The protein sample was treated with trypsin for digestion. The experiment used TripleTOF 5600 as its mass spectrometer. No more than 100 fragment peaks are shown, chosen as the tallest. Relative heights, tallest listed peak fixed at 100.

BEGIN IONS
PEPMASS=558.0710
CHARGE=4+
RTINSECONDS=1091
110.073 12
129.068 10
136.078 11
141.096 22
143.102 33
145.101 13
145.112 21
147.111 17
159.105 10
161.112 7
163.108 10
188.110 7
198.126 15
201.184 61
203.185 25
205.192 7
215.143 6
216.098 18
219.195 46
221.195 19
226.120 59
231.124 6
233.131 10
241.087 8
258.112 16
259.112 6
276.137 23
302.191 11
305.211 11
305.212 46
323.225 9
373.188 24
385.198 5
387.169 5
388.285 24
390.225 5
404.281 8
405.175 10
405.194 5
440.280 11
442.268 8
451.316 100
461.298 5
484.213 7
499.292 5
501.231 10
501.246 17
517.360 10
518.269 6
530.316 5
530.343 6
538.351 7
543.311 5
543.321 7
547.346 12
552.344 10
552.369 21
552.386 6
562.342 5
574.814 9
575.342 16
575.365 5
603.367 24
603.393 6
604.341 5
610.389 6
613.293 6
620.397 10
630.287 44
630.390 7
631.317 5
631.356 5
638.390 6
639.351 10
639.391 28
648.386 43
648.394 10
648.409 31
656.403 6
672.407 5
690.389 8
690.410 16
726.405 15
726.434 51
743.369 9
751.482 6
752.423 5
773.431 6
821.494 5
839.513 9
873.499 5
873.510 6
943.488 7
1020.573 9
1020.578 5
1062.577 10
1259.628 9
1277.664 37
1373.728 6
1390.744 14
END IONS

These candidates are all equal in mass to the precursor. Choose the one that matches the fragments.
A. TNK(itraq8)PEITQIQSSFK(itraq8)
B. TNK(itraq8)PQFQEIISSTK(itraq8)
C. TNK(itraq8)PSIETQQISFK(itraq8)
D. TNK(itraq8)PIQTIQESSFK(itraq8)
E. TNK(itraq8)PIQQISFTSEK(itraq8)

Chosen: B (TNK(itraq8)PQFQEIISSTK(itraq8)). Matched b and y ions: 3 for A, 14 for B, 3 for C, 3 for D and 3 for E.

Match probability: 0.99
Peak assignments: y1 at 451.316, y4 at 726.434, tag ion at 305.212, PQFQE internal at 630.287, b8 at 1277.664, y3 at 639.391, PQF internal at 373.188, y2 at 552.369, b2 at 216.098, PQFQ internal at 501.246, b9 at 1390.744, a3 at 620.397, b8(2+) at 639.351, b3 at 648.394, FQE internal at 405.175, y5 at 839.513, b7(2+) at 574.814, PQFQEI internal at 743.369, b3-H2O at 630.390, b5 at 873.510, b9-NH3 at 1373.728, b6 at 1020.578, b10(2+) at 752.423, y5-H2O at 821.494